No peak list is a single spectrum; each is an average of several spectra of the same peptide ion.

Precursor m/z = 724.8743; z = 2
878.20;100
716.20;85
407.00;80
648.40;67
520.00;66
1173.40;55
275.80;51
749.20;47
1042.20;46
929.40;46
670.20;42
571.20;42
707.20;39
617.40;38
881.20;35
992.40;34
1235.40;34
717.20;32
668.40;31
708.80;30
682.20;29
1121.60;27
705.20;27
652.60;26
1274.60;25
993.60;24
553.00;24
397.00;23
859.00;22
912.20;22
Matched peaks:
y7	878.20
y3	407.00
y5	648.40
y4	520.00
b10	1173.40
y2	275.80
y6	749.20
b9	1042.20
b8	929.40
b5	571.20
b6-H2O	682.20
b11	1274.60
b5-H2O	553.00
b8-NH3	912.20
Peptide call: TINEIETQIMTR
Match confidence: near certain
Mods: none | Formula: C60H105N17O22S | Calculated monoisotopic mass: 1447.7341 Da | Bond coverage: 7 of 11

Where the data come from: Species of origin: Danio rerio. The fragmentation method was CID. Expect fragment mass errors of up to 0.5 m/z.